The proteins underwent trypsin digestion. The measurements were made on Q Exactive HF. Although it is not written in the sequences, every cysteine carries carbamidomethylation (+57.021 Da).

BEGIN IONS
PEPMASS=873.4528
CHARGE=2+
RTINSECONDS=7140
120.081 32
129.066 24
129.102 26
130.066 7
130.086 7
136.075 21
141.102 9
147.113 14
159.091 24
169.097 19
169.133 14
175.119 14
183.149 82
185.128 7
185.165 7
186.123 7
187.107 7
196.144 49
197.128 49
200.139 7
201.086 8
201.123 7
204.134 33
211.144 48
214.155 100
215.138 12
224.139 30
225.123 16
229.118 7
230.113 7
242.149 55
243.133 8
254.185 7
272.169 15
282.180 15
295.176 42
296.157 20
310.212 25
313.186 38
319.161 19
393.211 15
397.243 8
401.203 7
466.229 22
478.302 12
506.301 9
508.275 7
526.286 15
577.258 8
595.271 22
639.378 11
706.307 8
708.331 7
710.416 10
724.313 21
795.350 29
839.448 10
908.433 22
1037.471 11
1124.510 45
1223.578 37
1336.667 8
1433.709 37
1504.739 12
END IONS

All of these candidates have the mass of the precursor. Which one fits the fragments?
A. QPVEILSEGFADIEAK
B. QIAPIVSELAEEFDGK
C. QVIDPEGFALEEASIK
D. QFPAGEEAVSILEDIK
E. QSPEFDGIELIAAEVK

Option B: QIAPIVSELAEEFDGK. Matched b and y ions stand at 1 for A, 16 for B, 1 for C, 1 for D and 1 for E.

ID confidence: 0.99
Annotated peaks: 147.113 = y1, 204.134 = y2, 319.161 = y3, 466.229 = y4, 595.271 = y5, 724.313 = y6, 795.350 = y7, 908.433 = y8, 1037.471 = y9, 1124.510 = y10, 1223.578 = y11, 1336.667 = y12, 1433.709 = y13, 1504.739 = y14, 242.149 = b2, 313.186 = b3, 129.102 = y1-H2O, 130.086 = y1-NH3, 186.123 = y2-H2O, 187.107 = y2-NH3, 577.258 = y5-H2O, 706.307 = y6-H2O, 224.139 = b2-H2O, 225.123 = b2-NH3, 295.176 = b3-H2O, 296.157 = b3-NH3, 393.211 = b4-NH3, 506.301 = b5-NH3, 214.155 = a2, 141.102 = int AP-CO, 169.097 = int AP, 183.149 = int PI-CO, 185.128 = int IA, 201.086 = int AE, 211.144 = int PI, 215.138 = int EL-CO, 243.133 = int EL, 282.180 = int IAP, 310.212 = int PIV, 397.243 = int PIVS, 401.203 = int SELA, 526.286 = int PIVSE, 120.081 = F immonium